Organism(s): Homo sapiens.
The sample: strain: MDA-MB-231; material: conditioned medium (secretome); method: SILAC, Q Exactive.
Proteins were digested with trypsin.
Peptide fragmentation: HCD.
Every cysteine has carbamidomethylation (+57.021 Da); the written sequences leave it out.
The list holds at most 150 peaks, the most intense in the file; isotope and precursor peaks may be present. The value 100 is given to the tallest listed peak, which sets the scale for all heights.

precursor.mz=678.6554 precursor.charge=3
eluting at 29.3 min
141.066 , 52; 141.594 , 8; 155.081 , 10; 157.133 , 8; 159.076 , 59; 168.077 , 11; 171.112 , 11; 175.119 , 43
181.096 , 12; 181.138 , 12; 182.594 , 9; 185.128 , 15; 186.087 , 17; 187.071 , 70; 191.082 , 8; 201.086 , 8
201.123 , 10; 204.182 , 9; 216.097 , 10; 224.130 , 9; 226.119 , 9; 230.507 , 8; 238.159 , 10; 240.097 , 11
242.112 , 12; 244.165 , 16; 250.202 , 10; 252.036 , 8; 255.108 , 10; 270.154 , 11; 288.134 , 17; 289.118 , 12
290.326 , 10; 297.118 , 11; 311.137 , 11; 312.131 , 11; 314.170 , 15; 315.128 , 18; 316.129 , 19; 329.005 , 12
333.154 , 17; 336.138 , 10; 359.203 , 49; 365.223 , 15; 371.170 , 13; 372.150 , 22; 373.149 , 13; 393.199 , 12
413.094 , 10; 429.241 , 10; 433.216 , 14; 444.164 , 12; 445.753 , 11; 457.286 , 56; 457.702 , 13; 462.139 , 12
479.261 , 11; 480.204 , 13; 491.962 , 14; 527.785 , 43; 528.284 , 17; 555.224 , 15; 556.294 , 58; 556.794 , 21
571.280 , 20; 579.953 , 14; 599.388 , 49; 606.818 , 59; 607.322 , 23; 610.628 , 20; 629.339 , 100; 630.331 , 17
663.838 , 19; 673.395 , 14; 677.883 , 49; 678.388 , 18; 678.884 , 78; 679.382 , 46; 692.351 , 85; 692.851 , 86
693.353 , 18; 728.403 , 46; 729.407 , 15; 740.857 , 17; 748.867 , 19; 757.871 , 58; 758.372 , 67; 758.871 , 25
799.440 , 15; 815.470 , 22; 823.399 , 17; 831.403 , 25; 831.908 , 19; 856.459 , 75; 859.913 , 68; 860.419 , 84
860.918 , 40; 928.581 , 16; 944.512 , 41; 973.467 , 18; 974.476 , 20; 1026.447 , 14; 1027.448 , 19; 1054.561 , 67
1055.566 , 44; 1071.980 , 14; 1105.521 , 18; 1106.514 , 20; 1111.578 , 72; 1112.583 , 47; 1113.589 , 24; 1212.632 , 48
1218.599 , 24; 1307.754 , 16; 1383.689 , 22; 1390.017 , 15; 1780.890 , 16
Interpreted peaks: 244.165 -> y2 +PK, 457.286 -> y4 +RG, 629.339 -> y6 +GD, 728.403 -> y7 +V, 799.440 -> y8 +A, 856.459 -> y9 +G, 479.261 -> y10 2+ +T, 1054.561 -> y11 +P, 527.785 -> y11 2+, 1111.578 -> y12 +G, 556.294 -> y12 2+, 1212.632 -> y13 +T, 606.818 -> y13 2+, 663.838 -> y14 2+ +N, 1383.689 -> y15 +G, 692.351 -> y15 2+, 757.871 -> y16 2+ +M, 831.403 -> y17 2+ +F, 859.913 -> y18 2+ +G, 187.071 -> b2 +GE, 315.128 -> b3 +Q, 372.150 -> b4 +G, 748.867 -> y16-H2O 2+, 297.118 -> b3-H2O, 159.076 -> a2, 155.081 -> GP internal, 171.112 -> AV internal, 186.087 -> QG internal, 216.097 -> NT internal, 333.154 -> QGF internal, 336.138 -> GFM internal, 528.284 -> y11 2+ M+1, 556.794 -> y12 2+ M+1, 607.322 -> y13 2+ M+1, 692.851 -> y15 2+ M+1, 693.353 -> y15 2+ M+2, 729.407 -> y7 M+1, 758.372 -> y16 2+ M+1, 758.871 -> y16 2+ M+2, 831.908 -> y17 2+ M+1, 860.419 -> y18 2+ M+1, 860.918 -> y18 2+ M+2, 1055.566 -> y11 M+1, 1112.583 -> y12 M+1, 1113.589 -> y12 M+2
Matches: {"GEQGFMGNTGPTGAVGDRGPK picked at isotope +1": 0.90}
PTMs: none
Chemical formula: C84H133N27O30S
Monoisotopic mass: 2031.9432 Da
Share of listed intensity explained: 58%
Backbone bonds with an ion: 16 of 20
Neutral mass: 2032.944 Da (M+1 peak)
Order not fixed by the main ion series: G1-E2, G16-D17, R18-G19, P20-K21